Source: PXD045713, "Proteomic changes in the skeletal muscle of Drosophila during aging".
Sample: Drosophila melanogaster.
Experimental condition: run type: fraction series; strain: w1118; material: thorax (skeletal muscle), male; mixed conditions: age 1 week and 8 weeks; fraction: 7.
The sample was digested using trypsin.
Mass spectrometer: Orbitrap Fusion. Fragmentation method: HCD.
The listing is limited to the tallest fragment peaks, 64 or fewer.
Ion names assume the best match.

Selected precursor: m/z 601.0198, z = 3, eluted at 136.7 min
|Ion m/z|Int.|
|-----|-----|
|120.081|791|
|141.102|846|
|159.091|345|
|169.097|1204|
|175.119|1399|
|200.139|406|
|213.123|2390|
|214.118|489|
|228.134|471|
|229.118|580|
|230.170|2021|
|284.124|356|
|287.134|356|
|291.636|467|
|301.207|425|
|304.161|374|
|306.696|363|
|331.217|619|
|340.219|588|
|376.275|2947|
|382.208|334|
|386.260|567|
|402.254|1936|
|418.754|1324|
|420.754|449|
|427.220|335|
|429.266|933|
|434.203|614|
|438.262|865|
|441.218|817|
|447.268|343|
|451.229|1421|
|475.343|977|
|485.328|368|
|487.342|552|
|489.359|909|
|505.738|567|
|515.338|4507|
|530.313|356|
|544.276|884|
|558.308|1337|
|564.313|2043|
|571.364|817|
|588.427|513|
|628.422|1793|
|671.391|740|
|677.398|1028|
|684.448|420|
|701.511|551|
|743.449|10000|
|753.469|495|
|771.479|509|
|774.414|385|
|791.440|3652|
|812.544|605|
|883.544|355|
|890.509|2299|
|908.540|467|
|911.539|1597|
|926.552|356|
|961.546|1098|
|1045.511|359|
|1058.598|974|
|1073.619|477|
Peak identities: y1 +R at 175.119, y2 +E at 304.161, y3 +F at 451.229, y4 +L at 564.313, y5 +L at 677.398, y6 +N at 791.440, y7 +V at 890.509, y8 +A at 961.546, y9 +P at 1058.598, b1 +[TMT6plex]-T at 331.217, b2 +A at 402.254, b3 +L at 515.338, b4 +L at 628.422, b5 +D at 743.449, b7 +PA at 911.539, y2-NH3 at 287.134, y3-NH3 at 434.203, y6-NH3 at 774.414, a3 at 487.342, a7 at 883.544, int PA-CO at 141.102, int PA at 169.097, int NL-CO at 200.139, int VN at 214.118, int NL at 228.134, int LD at 229.118, int DPA at 284.124, int PAVN at 382.208, imm F at 120.081, intact tag at 230.170
Peptide matches: {"[TMT6plex]-TALLDPAVNLLFER": "near certain, 99%"}
Modifications: a TMT 6/10/11-plex tag on the N-terminus
Elemental formula: C80[13C]4H138N19[15N]O23
Cleavages seen: 13 of 13
Organism: Drosophila melanogaster
Neutral mass: 1800.038 Da